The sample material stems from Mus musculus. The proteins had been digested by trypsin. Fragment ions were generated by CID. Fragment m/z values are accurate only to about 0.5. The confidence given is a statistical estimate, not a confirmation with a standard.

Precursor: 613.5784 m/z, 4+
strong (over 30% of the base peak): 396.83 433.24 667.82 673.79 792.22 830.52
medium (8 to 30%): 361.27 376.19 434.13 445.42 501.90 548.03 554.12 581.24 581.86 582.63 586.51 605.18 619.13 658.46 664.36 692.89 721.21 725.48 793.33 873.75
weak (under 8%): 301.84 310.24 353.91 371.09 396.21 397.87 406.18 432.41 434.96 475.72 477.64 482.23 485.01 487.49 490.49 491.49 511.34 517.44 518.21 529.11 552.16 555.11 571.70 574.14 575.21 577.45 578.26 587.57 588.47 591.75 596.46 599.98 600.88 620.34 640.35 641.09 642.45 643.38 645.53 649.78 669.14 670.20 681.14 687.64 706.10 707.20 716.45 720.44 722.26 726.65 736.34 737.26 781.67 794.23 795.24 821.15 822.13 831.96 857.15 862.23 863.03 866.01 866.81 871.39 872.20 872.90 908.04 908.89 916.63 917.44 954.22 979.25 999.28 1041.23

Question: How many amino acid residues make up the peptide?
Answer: The peptide is 18 residues long.

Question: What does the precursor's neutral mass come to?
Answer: Subtract 1.00728 from the m/z and multiply the result by 4: 2450.284 Da.

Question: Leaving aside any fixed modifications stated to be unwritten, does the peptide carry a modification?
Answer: Yes, the following: a TMT 6/10/11-plex tag on the N-terminus, carbamidomethylation on C9, carbamidomethylation on C14 and a TMT 6/10/11-plex tag on K18.

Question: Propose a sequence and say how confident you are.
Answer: [+229.1629]-SVSAFAPIC[+57.0215]NPVLC[+57.0215]SWGK[+229.1629]
Confidence: very high

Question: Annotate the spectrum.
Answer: {"361.27": "b5++", "376.19": "y1", "396.83": "b6++", "433.24": "y2", "434.13": "y2 isotope", "501.90": "b8++", "574.14": "b4", "581.86": "b9++", "619.13": "y3", "706.10": "y4", "707.20": "y4 isotope", "721.21": "b5", "722.26": "b5 isotope", "725.48": "y10++", "792.22": "b6", "830.52": "y12++", "873.75": "b14++"}

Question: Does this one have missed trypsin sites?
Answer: Missed sites: 0.

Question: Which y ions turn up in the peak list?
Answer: y1, y2, y3, y4, y10 and y12.